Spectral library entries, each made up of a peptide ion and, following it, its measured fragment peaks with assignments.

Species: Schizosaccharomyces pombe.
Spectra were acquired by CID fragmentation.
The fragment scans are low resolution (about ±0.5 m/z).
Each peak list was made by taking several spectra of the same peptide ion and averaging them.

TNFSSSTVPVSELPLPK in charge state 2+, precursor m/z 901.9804
431.3 5
454.3 6 y4+
525.2 2
567.5 3 y5+
602.5 2
684.3 3
696.5 3 y6+
708.3 2 b7-NH3+
753.4 4
770.6 4
771.4 10
783.3 6 y7+
788.3 10
789.4 13
790.3 4
794.8 3
806.4 13 b8-H2O+
807.5 13
810.3 2
819.7 5
824.3 15 b8+
825.4 5 b8+ isotope
849.3 7
855.6 5
861.2 4
863.2 5
866.4 19
866.9 4
871.3 6
875.1 19
875.8 4
876.7 3
881.1 5
883.7 28
884.6 11
887.5 4
890.3 3
892.9 7 precursor-H2O++
893.6 3
948.5 4
960.5 4
979.5 100 y9+
980.5 15 y9+ isotope
984.4 3
1046.3 5
1062.1 3
1078.7 10 y10+
1102.6 3
1119.5 13
1134.3 3
1179.8 4 y11+
1242.7 4
1248.6 8 y12-H2O+
1259.6 3
1266.7 4 y12+
1331.6 3 b13-H2O+
1349.5 5 b13+
1353.8 3 y13+
1355.6 3
1361.7 6
1440.9 3 y14+
1559.6 7 b15+
1560.8 3
1628.9 4
Probability correct: 99%